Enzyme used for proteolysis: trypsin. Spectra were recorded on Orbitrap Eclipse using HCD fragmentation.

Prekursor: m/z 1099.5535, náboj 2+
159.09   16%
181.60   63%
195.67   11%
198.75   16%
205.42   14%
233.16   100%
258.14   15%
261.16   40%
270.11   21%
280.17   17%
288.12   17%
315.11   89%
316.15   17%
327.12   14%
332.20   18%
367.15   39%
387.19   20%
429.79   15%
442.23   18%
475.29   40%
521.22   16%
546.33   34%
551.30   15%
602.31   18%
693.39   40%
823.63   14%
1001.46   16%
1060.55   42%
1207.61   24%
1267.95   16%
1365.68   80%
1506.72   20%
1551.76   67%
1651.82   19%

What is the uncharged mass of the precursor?
It is 2197.092 Da, since (m/z − 1.00728) × 2 gives that value.

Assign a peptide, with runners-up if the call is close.
FIATDVWGTFGFYFASLQK - near certain

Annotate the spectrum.
159.09 is imm. W, 233.16 is a2, 258.14 is y2-NH3, 261.16 is b2, 270.11 is int. ATD-H2O, 288.12 is int. ATD, 316.15 is int. TDV, 332.20 is b3, 387.19 is int. ATDV, 475.29 is y4, 546.33 is y5, 693.39 is y6, 1060.55 is y9, 1207.61 is y10, 1365.68 is y12, 1551.76 is y13

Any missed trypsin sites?
None.